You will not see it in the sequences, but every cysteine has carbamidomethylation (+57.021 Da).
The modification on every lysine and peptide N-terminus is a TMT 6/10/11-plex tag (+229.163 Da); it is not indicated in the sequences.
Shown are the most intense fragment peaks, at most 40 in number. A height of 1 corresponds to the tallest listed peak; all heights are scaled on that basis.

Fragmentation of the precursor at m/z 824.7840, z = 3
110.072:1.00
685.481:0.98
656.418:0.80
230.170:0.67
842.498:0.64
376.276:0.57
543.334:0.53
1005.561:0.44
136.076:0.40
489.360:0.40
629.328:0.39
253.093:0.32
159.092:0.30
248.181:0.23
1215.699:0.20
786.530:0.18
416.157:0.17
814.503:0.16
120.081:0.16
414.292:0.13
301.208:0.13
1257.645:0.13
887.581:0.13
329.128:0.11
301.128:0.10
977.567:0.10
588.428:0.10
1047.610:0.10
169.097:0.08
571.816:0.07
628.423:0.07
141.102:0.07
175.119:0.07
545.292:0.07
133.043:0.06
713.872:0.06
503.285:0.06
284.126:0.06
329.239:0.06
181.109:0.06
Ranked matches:
* AIELWYHDPACTTPVLK, confident
PTMs: only the fixed ones
Theoretical neutral mass: 2471.3288 Da
Mass error: +0.5 ppm
Cleavages seen: 15 of 16
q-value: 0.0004
Protein match: Exportin-7 (XPO7, Q9UIA9)
Species: Homo sapiens
Measured neutral mass: 2471.330 Da
Peak labels: 376.276: y1 | 489.360: y2 | 588.428: y3 | 685.481: y4 | 786.530: y5 | 887.581: y6 | 1047.610: y7 | 1215.699: y9 | 301.208: b1 | 414.292: b2 | 543.334: b3 | 656.418: b4 | 842.498: b5 | 1005.561: b6 | 571.816: b7++ | 1257.645: b8 | 629.328: b8++ | 628.423: a4 | 814.503: a5 | 977.567: a6 | 141.102: int PA-CO | 169.097: int PA | 253.093: int HD | 284.126: int DPA | 301.128: int YH | 329.128: int PAC | 416.157: int YHD | 110.072: imm H | 133.043: imm C(cam) | 136.076: imm Y | 159.092: imm W | 230.170: cleaved tag

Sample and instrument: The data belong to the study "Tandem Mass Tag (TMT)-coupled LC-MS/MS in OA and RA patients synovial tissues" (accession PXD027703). This one is from Homo sapiens. Sample details: run type: fraction series; material: synovial tissue; mixed groups: rheumatoid arthritis pools and osteoarthritis pools; extract: high pH reversed-phase peptide fraction. Digestion of the proteins employed trypsin. Note that the data were acquired on Q Exactive with HCD fragmentation.